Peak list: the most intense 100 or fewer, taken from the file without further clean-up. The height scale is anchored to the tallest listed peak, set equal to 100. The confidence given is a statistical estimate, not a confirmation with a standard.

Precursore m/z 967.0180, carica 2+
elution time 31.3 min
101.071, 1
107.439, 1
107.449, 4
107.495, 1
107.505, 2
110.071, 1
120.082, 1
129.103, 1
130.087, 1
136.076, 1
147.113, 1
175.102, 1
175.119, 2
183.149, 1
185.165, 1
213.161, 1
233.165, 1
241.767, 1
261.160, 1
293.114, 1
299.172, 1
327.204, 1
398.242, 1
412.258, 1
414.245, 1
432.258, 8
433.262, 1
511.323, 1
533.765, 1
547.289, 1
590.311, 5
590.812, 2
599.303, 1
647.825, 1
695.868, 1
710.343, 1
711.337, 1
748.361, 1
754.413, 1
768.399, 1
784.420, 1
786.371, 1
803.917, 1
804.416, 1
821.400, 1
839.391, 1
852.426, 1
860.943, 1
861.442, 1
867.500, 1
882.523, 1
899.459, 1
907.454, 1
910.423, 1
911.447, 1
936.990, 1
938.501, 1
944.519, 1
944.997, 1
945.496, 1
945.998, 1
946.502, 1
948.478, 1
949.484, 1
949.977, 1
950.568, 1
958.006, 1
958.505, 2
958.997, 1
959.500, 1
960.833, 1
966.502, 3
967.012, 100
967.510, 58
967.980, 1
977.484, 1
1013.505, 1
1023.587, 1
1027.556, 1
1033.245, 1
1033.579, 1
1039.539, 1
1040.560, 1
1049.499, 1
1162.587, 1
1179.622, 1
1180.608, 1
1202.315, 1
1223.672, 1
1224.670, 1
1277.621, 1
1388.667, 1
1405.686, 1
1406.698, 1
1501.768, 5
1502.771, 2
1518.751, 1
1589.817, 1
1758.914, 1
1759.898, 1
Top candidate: LVNALQDIRAEYDGTVR
Match probability: 99%
Next best: n/a
Molecular formula: C83H137N25O28
Intensity explained: 88%
Cleavages seen: 13 of 16
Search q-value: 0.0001
Organism: Methanococcus maripaludis
Neutral mass: 1932.021 Da
Order taken from the database: L1-V2, G14-V16
Annotated peaks:
mz,ion
101.071,imm. Q
136.076,imm. Y
175.119,y1
185.165,a2
213.161,b2
293.114,internal-EY
299.172,internal-NAL
327.204,b3
398.242,b4
414.245,y4-H2O
432.258,y4
433.262,y4 iso1
511.323,b5
533.765,y9²⁺
547.289,y5
590.311,y10²⁺
590.812,y10²⁺ iso1
647.825,y11²⁺
710.343,y6
754.413,b7
768.399,y13²⁺
803.917,y14²⁺
804.416,y14²⁺ iso1
821.400,b15-H2O²⁺
839.391,y7
852.426,y15-NH3²⁺
860.943,y15²⁺
861.442,y15²⁺ iso1
867.500,b8
910.423,y8
958.006,parent-H2O²⁺
958.505,parent-NH3²⁺
967.012,parent²⁺
967.510,parent²⁺ iso1
1023.587,b9
1049.499,y9-NH3
1162.587,y10-NH3
1179.622,y10
1223.672,b11
1224.670,b11 iso1
1277.621,y11-NH3
1405.686,y12-NH3
1406.698,y12-NH3 iso1
1501.768,b13
1502.771,b13 iso1
1518.751,y13-NH3
1589.817,y14-NH3
1758.914,b16

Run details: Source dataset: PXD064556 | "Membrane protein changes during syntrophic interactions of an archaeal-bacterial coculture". Organisms in this study: Nitratidesulfovibrio vulgaris str. Hildenborough and Methanococcus maripaludis S2. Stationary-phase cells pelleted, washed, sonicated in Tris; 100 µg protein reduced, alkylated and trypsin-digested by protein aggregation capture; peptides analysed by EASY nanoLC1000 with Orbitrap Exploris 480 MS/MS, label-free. Conditions of this sample: treatment: monoculture; material: whole cells; medium: CCMA medium, anaerobic, 37 °C; time: stationary phase. For digestion, trypsin was used. Instrument used: Orbitrap Exploris 480. Fragmentation used: HCD.